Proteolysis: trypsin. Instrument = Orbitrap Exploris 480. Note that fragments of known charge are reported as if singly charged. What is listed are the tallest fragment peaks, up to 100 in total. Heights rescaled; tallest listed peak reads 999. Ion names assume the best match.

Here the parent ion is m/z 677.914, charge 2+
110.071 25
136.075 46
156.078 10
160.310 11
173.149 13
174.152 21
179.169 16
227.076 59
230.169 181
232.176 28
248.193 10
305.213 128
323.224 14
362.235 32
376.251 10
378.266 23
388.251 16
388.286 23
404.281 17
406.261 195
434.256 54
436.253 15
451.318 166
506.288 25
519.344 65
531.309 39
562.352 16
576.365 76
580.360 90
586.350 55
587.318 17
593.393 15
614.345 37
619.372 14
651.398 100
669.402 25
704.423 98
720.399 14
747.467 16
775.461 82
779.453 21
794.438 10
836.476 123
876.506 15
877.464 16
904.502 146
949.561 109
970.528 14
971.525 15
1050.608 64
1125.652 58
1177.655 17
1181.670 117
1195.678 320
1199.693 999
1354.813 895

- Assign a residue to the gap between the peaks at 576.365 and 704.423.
  The residue mass of glutamine (Q) is 128.059, which matches the gap of 128.058.

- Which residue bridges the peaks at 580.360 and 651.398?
  Difference 71.038, in line with alanine (A) (residue mass 71.037).

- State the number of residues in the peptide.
  Number of residues: 7.

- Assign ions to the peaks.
  451.318 [y1]; 580.360 [y2]; 651.398 [y3]; 779.453 [y4]; 836.476 [y5]; 949.561 [y6]; 406.261 [b1]; 519.344 [b2]; 576.365 [b3]; 704.423 [b4]; 775.461 [b5]; 904.502 [b6]; 562.352 [y2-18]; 378.266 [a1]; 747.467 [a5]; 876.506 [a6]; 669.402 [prec-17(2+)]; 1354.813 [prec]; 305.213 [intact tag]

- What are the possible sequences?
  {"[TMTpro]-TLGQAEK[TMTpro]": 0.99}

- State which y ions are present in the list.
  y1, y2, y3, y4, y5 and y6.